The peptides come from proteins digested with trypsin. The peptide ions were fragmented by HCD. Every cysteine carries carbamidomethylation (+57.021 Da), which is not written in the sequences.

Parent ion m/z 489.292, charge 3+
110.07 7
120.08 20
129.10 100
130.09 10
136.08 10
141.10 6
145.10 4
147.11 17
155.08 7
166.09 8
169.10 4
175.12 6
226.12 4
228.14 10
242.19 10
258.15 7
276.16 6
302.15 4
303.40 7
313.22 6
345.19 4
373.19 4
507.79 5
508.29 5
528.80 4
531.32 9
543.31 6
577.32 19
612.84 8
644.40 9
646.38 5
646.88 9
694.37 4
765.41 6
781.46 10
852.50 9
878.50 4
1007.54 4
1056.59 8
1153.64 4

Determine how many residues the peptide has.
It has 14 residues.

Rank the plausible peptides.
IKAPGFAHLAALEK
Confidence: 99%
Lower-ranked matches: none close

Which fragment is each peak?
110.07 imm(H)
120.08 imm(F)
129.10 y(1)-H2O
130.09 y(1)-NH3
141.10 internal-AP-CO
147.11 y(1)
155.08 internal-PG
169.10 internal-AP
226.12 internal-APG
242.19 b(2)
258.15 y(2)-H2O
276.16 y(2)
302.15 internal-PGF
313.22 b(3)
373.19 internal-APGF
528.80 y(10)^2
531.32 y(5)
577.32 y(11)^2
612.84 y(12)^2
644.40 y(6)
781.46 y(7)
852.50 y(8)
1056.59 y(10)
1153.64 y(11)

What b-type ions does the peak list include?
b2 and b3.

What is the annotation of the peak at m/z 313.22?
The ion b(3) gives the peak at m/z 313.22; it corresponds to the first 3 residues (IKA), charge 1+.

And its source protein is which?
Complex I-49kD (ND-49, Q9V4E0), residues 429 to 442.